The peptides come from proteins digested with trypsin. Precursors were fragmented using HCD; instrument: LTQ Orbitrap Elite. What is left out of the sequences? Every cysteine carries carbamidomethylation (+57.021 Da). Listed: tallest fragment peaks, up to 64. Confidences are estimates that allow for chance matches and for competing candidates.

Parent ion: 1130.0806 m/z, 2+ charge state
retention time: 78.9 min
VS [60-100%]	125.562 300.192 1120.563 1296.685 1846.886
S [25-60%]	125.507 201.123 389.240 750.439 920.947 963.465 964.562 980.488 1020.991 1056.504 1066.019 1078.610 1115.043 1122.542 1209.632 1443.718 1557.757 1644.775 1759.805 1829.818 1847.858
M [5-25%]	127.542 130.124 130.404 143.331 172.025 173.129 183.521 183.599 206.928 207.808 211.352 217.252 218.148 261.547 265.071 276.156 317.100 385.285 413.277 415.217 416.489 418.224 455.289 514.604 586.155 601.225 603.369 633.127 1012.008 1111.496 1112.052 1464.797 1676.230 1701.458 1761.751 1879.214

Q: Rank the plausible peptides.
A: TVVLSDSNFSMNTLFTLLEK - 0.99

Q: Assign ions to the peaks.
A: {"b_3": 300.192, "y_16": 1846.886, "y_11": 1296.685, "b_2": 201.123, "y_10": 1209.632, "y_3": 389.240, "y_6": 750.439, "y_17^2+": 980.488, "y_9": 1078.610, "b_9": 963.465, "y_8": 964.562, "b_4": 413.277, "y_5": 603.369, "int. VLSD": 415.217, "y_2": 276.156, "a_2": 173.129}

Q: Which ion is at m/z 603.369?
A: The signal at m/z 603.369 is annotated y_5: the last 5 residues (TLLEK), charge 1+.